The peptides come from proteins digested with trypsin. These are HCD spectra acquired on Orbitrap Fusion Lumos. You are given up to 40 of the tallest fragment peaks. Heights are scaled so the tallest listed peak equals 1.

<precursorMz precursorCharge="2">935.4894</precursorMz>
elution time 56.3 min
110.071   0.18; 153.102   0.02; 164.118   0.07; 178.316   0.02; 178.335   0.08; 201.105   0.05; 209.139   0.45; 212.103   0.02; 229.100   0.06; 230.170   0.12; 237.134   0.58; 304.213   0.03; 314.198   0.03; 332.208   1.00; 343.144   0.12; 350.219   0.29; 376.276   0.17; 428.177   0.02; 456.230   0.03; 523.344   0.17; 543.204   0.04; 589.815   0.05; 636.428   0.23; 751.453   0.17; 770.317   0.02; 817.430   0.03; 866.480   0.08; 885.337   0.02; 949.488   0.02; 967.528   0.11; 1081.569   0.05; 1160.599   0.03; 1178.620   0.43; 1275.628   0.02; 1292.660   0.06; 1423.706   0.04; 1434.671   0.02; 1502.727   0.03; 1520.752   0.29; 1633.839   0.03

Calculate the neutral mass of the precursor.
Result 1868.964 Da; calc: (m/z − 1.00728) × 2.

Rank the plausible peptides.
HVIPMNPNTDDLFK(+229.16)
ID confidence: 0.99

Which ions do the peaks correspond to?
immonium H at 110.07 | int PM-28 at 201.11 | a2 at 209.14 | int NP at 212.10 | int PM at 229.10 | whole tag at 230.17 | b2 at 237.13 | b3-18 at 332.21 | int PMN at 343.14 | b3 at 350.22 | y1 at 376.28 | int PNTD at 428.18 | int IPMN at 456.23 | y2 at 523.34 | int PNTDD at 543.20 | y8^2 at 589.82 | y3 at 636.43 | y4 at 751.45 | y12^2 at 817.43 | y5 at 866.48 | y6 at 967.53 | y7 at 1081.57 | y8 at 1178.62 | y9-17 at 1275.63 | y9 at 1292.66 | y10 at 1423.71 | y11 at 1520.75 | y12 at 1633.84

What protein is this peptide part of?
Plastin-3 (PLS3, P13797), residues 145 to 158.